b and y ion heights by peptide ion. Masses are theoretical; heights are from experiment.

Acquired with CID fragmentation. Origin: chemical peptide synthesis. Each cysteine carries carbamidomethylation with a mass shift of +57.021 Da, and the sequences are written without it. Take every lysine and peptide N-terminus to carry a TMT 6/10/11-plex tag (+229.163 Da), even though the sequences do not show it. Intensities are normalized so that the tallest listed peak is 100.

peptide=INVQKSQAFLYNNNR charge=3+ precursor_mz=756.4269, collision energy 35
289.162/1 [y2]  343.254/15 [b1]  403.205/3 [y3]  457.297/16 [b2]
517.248/10 [y4]  521.345/30 [b5++]  556.366/15 [b3]  564.861/22 [b6++]
613.799/1 [y10++]  628.890/74 [b7++]  664.409/73 [b8++]  680.311/23 [y5]
684.424/12 [b4]  737.943/58 [b9++]  792.428/16 [y11++]  793.395/29 [y6]
794.485/84 [b10++]  856.458/27 [y12++]  876.016/32 [b11++]  905.992/22 [y13++]
933.038/25 [b12++]  940.464/27 [y7]  963.013/100 [y14++]  990.059/18 [b13++]
1011.501/37 [y8]  1041.682/4 [b5]  1047.081/33 [b14++]  1128.714/1 [b6]
1139.559/8 [y9]  1226.591/16 [y10]

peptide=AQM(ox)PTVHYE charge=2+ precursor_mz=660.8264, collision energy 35
274.129/1 [y4++]  301.207/17 [b1]  311.124/12 [y2]  429.266/5 [b2]
448.183/52 [y3]  505.768/100 [b7++]  510.726/1 [y8++]  547.251/7 [y4]
576.301/15 [b3]  587.300/57 [b8++]  745.352/9 [y6]  774.402/12 [b5]
873.470/77 [b6]  892.387/1 [y7]  1010.529/13 [b7]

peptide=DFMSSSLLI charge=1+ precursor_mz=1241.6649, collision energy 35
492.266/4 [b2]  623.306/11 [b3]  710.338/9 [b4]  797.370/11 [b5]
884.402/33 [b6]  997.486/65 [b7]  1110.570/100 [b8]

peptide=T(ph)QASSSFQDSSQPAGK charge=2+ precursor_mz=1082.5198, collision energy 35
376.276/5 [y1]  411.184/2 [b1]  433.297/4 [y2]  504.334/1 [y3]
573.801/1 [y9++]  601.387/15 [y4]  610.280/3 [b3]  690.852/1 [y11++]
697.312/2 [b4]  729.446/3 [y5]  734.367/3 [y12++]  777.883/3 [y13++]
784.344/2 [b5]  813.402/1 [y14++]  816.478/2 [y6]  877.431/2 [y15++]
903.510/19 [y7]  1018.537/100 [y8]  1146.503/3 [b8]  1261.530/9 [b9]
1293.664/2 [y10]  1380.696/3 [y11]  1467.728/3 [y12]  1554.760/2 [y13]
1563.653/5 [b12]  1625.797/2 [y14]  1731.742/1 [b14]  1753.855/3 [y15]

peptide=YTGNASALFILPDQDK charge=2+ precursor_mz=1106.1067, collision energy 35
376.276/44 [y1]  393.234/5 [b1]  491.303/6 [y2]  494.281/3 [b2]
551.303/2 [b3]  602.842/2 [y8++]  619.361/42 [y3]  659.384/2 [y9++]
665.346/12 [b4]  734.388/6 [y4]  736.383/15 [b5]  738.419/1 [y11++]
773.938/6 [y12++]  823.415/16 [b6]  831.441/100 [y5]  859.470/1 [y14++]
894.452/30 [b7]  944.525/62 [y6]  1007.536/45 [b8]  1057.609/31 [y7]
1154.604/43 [b9]  1204.677/34 [y8]  1267.688/64 [b10]  1317.762/15 [y9]
1380.772/72 [b11]  1388.799/10 [y10]  1475.831/10 [y11]  1546.868/4 [y12]
1592.852/18 [b13]  1660.911/2 [y13]  1717.932/3 [y14]  1818.980/7 [y15]
1835.938/16 [b15]

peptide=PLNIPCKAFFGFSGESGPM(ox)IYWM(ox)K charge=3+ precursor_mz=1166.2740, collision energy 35
376.276/8 [y1]  523.311/2 [y2]  554.350/12 [b3]  641.391/5 [b7++]
667.434/15 [b4]  676.910/5 [b8++]  709.390/5 [y3]  750.444/10 [b9++]
823.891/10 [y12++]  852.489/5 [b11++]  872.454/10 [y4]  924.517/5 [b6]
925.936/22 [y14++]  969.539/8 [b13++]  985.538/5 [y5]  998.050/2 [b14++]
999.471/8 [y15++]  1062.571/30 [b15++]  1073.005/2 [y16++]  1106.087/18 [b16++]
1108.523/8 [y17++]  1132.573/5 [y6]  1134.598/100 [b17++]  1229.626/5 [y7]
1256.642/5 [b19++]  1281.775/8 [b7]  1286.647/5 [y8]  1313.184/5 [b20++]
1352.812/5 [b8]  1373.679/10 [y9]  1394.716/15 [b21++]  1415.694/15 [y20++]
1472.236/2 [y21++]  1487.755/2 [b22++]  1499.881/5 [b9]  1529.257/5 [y22++]
1559.744/5 [y11]  1561.273/10 [b23++]  1646.949/8 [b10]  1703.971/2 [b11]
1851.039/5 [b12]

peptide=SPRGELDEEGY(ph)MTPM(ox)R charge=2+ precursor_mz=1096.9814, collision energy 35
317.202/1 [b1]  414.255/1 [b2]  419.207/3 [y3]  520.255/2 [y4]
557.291/1 [b8++]  570.356/5 [b3]  621.812/1 [b9++]  627.378/6 [b4]
650.323/1 [b10++]  651.295/2 [y5]  756.420/13 [b5]  783.796/1 [y12++]
837.358/6 [b12++]  869.504/7 [b6]  890.358/8 [y14++]  894.325/5 [y6]
936.408/5 [b14++]  938.884/23 [y15++]  951.346/16 [y7]  984.531/100 [b7]
1009.926/7 [b15++]  1080.389/7 [y8]  1113.574/9 [b8]  1209.432/15 [y9]
1242.616/19 [b9]  1299.638/3 [b10]  1324.458/4 [y10]  1437.543/5 [y11]
1542.667/2 [b11]  1566.585/2 [y12]  1623.607/4 [y13]  1673.708/3 [b12]
1774.756/1 [b13]  1779.708/1 [y14]  1876.760/2 [y15]